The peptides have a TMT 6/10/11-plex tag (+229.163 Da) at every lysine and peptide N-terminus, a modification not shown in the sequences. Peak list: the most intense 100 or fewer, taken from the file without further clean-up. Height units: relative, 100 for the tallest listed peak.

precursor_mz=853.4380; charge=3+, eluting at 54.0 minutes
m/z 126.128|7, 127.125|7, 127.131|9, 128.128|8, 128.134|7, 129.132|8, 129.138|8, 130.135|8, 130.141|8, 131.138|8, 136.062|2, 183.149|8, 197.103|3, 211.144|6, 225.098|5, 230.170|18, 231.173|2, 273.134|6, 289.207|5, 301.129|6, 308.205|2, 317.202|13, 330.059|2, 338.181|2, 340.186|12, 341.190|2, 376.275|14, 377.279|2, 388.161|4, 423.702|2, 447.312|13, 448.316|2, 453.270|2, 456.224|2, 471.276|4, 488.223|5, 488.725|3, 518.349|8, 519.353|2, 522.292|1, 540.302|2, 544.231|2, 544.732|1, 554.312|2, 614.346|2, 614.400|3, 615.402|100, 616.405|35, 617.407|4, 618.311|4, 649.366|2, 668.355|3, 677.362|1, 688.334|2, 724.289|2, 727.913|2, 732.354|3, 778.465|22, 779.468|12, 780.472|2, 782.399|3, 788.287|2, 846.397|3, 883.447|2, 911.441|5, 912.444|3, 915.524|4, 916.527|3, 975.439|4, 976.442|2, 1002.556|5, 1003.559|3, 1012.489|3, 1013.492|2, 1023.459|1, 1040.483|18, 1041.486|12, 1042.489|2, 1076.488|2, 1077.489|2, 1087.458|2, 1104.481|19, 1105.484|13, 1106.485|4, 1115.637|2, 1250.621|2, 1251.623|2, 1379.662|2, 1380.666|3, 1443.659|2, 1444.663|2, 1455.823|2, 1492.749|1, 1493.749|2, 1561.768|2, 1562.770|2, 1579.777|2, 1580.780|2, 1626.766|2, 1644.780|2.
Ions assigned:
- 376.275: y1
- 447.312: y2
- 518.349: y3
- 615.402: y4
- 308.205: y4^2
- 778.465: y5
- 915.524: y6
- 1002.556: y7
- 1115.637: y8
- 727.913: y11^2
- 317.202: b1
- 471.276: b3
- 618.311: b4
- 732.354: b5
- 846.397: b6
- 975.439: b7
- 1104.481: b8
- 1443.659: b11
- 453.270: b3-H2O
- 554.312: b4-CH4SO
- 668.355: b5-CH4SO
- 782.399: b6-CH4SO
- 911.441: b7-CH4SO
- 1040.483: b8-CH4SO
- 1087.458: b8-NH3
- 1250.621: b10-CH4SO
- 1379.662: b11-CH4SO
- 1492.749: b12-CH4SO
- 1579.777: b13-CH4SO
- 289.207: a1
- 1076.488: a8
- 183.149: int PI-CO
- 197.103: int SH-CO
- 211.144: int PI
- 225.098: int SH
- 273.134: int HY-CO
- 301.129: int HY
- 338.181: int LSH
- 340.186: int EPI
- 388.161: int SHY
- 540.302: int PIELS
- 677.362: int PIELSH
- 230.170: tag ion
- 126.128: reporter ion
- 127.125: reporter ion
- 127.131: reporter ion
- 128.128: reporter ion
- 128.134: reporter ion
- 129.132: reporter ion
- 129.138: reporter ion
- 130.135: reporter ion
- 130.141: reporter ion
- 131.138: reporter ion
- 231.173: tag ion M+1
- 341.190: int EPI M+1
- 377.279: y1 M+1
- 448.316: y2 M+1
- 519.353: y3 M+1
- 616.405: y4 M+1
- 617.407: y4 M+2
- 779.468: y5 M+1
- 780.472: y5 M+2
- 912.444: b7-CH4SO M+1
- 916.527: y6 M+1
- 976.442: b7 M+1
- 1003.559: y7 M+1
- 1041.486: b8-CH4SO M+1
- 1042.489: b8-CH4SO M+2
- 1077.489: a8 M+1
- 1105.484: b8 M+1
- 1106.485: b8 M+2
- 1251.623: b10-CH4SO M+1
- 1380.666: b11-CH4SO M+1
- 1444.663: b11 M+1
- 1493.749: b12-CH4SO M+1
- 1580.780: b13-CH4SO M+1
Leading candidate: SPGM(ox)NNEEPIELSHYPAAK (confidence 99%)
Modifications: oxidation on M4
Chemical formula: C106[13C]8H178N26[15N]2O36S
Monoisotopic mass: 2557.2888 Da
Precursor error: +1.3 ppm
Matched intensity: 91%
Measured neutral mass: 2557.292 Da
Order not shown by the fragments: P2-G3, P9-E11

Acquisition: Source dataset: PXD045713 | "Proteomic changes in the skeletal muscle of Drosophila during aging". Sample source (organism): Drosophila melanogaster. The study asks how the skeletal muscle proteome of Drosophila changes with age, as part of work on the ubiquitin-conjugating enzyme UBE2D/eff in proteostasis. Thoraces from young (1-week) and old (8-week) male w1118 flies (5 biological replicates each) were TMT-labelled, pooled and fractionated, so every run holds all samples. Experimental condition: run type: fraction series; strain: w1118; material: thorax (skeletal muscle), male; mixed conditions: age 1 week and 8 weeks; fraction: 10. The peptides come from proteins digested with trypsin. Instrument = Orbitrap Fusion; fragmentation = HCD.